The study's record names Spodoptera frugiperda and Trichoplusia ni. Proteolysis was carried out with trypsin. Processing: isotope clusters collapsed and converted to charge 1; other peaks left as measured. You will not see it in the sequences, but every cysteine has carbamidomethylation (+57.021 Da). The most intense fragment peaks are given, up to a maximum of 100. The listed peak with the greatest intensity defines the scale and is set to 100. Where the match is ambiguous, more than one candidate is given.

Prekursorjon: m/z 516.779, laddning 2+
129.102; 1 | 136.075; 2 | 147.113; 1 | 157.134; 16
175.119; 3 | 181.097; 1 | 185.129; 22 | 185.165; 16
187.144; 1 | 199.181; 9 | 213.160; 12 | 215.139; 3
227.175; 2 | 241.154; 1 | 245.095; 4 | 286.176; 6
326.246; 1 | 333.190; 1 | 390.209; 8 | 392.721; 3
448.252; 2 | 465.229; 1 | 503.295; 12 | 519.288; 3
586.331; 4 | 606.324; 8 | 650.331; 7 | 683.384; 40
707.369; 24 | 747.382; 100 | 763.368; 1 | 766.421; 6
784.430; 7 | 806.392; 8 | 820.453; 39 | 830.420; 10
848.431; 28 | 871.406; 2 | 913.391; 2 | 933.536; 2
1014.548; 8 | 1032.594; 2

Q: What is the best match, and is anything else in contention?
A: ALTPM[+15.9949]LGASR
P(correct): 99%

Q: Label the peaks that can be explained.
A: y1 = 175.119, y3 = 333.190, y4 = 390.209, y5 = 503.295, y6 = 650.331, y7 = 747.382, y8 = 848.431, b2 = 185.129, b3 = 286.176, y6-CH4SO = 586.331, y7-CH4SO = 683.384, y8-CH4SO = 784.430, y8-H2O = 830.420, a2 = 157.134, int. LT-CO = 187.144, int. LT = 215.139, int. PM[+15.9949] = 245.095

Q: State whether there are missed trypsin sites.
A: There are none.

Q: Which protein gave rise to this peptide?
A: Uncharacterized protein LOC113501967 (LOC113501967, A0A7E5WG41, Trichoplusia ni), residues 76 to 85.